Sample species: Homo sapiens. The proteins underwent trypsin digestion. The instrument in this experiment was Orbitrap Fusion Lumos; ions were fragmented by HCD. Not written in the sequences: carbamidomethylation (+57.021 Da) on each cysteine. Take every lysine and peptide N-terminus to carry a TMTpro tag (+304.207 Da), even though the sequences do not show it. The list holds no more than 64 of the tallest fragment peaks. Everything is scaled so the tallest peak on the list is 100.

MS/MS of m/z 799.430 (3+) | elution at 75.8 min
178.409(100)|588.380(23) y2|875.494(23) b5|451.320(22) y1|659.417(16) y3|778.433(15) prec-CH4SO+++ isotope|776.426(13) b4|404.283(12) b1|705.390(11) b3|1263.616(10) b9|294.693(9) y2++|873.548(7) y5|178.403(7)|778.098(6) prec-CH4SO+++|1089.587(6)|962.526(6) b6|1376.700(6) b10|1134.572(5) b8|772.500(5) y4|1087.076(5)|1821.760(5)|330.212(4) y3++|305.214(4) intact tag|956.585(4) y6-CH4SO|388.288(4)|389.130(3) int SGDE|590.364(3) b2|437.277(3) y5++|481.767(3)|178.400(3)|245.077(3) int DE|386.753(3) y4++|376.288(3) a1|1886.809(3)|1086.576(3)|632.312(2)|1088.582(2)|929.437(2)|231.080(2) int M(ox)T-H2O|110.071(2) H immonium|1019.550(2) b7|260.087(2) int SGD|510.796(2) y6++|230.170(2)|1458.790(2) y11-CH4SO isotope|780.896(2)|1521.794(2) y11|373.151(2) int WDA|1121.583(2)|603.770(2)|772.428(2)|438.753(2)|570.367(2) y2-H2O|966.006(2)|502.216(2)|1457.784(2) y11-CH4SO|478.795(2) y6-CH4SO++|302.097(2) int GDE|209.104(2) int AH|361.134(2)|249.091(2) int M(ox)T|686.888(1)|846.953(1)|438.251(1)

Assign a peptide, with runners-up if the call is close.
VWDAVSGDELM(ox)TLAHK
Chance of being right: 0.99

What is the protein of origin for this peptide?
Serine-threonine kinase receptor-associated protein (STRAP, Q9Y3F4), residues 85 to 100.